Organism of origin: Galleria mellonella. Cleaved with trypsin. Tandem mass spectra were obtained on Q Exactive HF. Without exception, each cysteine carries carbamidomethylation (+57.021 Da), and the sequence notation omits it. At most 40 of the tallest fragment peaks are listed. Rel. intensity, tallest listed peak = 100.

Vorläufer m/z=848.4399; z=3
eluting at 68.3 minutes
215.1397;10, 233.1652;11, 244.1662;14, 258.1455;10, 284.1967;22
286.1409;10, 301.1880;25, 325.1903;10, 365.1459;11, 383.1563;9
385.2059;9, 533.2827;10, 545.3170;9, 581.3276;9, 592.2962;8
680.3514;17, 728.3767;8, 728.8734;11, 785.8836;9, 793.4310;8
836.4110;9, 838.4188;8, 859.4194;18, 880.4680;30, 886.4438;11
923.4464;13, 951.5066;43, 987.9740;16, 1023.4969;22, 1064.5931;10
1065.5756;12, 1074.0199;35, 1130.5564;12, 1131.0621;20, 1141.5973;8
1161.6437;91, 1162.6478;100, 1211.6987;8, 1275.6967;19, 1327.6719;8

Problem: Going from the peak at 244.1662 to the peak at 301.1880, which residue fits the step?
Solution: The residue matching the gap of 57.0218 is glycine (G), residue mass 57.0215.

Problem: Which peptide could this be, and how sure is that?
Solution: LGILTAEQFDQWVRPEDMLGPK (99%)

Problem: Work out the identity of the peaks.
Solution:
244.1662  y2
284.1967  b3
301.1880  y3
545.3170  y5
728.3767  y12(2+)
728.8734  y12(2+) M+1
785.8836  y13(2+)
859.4194  y14(2+)
886.4438  y8
923.4464  y15(2+)
987.9740  y16(2+)
1023.4969  y17(2+)
1074.0199  y18(2+)
1130.5564  y19(2+)
1131.0621  y19(2+) M+1
1141.5973  y10
1327.6719  y11
Apparently also in the isolation window: ETSTNPIASIFAWTR, 2+, precursor 847.43. Ions: y4 533.2827, y5 680.3514, y6 793.4310, y7 880.4680, y8 951.5066, y9 1064.5931, y10 1161.6437